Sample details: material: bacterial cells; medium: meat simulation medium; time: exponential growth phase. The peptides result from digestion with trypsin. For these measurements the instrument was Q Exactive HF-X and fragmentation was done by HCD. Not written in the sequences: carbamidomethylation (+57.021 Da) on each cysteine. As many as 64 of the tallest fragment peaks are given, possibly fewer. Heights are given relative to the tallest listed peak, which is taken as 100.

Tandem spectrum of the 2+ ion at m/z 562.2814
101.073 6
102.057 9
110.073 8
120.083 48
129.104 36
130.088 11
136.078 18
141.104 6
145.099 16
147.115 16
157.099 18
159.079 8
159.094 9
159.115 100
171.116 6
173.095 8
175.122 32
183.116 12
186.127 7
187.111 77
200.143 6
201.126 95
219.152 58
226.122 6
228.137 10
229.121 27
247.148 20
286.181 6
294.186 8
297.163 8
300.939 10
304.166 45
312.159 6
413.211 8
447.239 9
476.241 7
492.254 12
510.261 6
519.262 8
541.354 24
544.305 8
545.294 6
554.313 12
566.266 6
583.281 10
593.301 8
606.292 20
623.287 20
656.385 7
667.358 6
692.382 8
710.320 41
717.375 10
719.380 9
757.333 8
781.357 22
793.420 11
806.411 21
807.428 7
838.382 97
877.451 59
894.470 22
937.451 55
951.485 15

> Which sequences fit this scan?
SVVGASGFDER
Conf.: 0.99

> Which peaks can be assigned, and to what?
| m/z | ion |
|---|---|
| 159.12 | a2 |
| 838.38 | y8 |
| 187.11 | b2 |
| 937.45 | y9 |
| 120.08 | Imm-F |
| 304.17 | y2 |
| 710.32 | y6 |
| 129.10 | internal-VG-CO |
| 175.12 | y1 |
| 781.36 | y7 |
| 623.29 | y5 |
| 157.10 | internal-VG |
| 228.14 | internal-VGA |
| 102.06 | Imm-E |
| 159.08 | internal-AS |
| 566.27 | y4 |
| 286.18 | b3 |

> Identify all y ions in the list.
y1, y2, y4, y5, y6, y7, y8 and y9.

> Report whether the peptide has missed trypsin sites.
None.

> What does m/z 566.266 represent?
m/z 566.266 is identified as y4, representing the last 4 residues (FDER), charge 1+.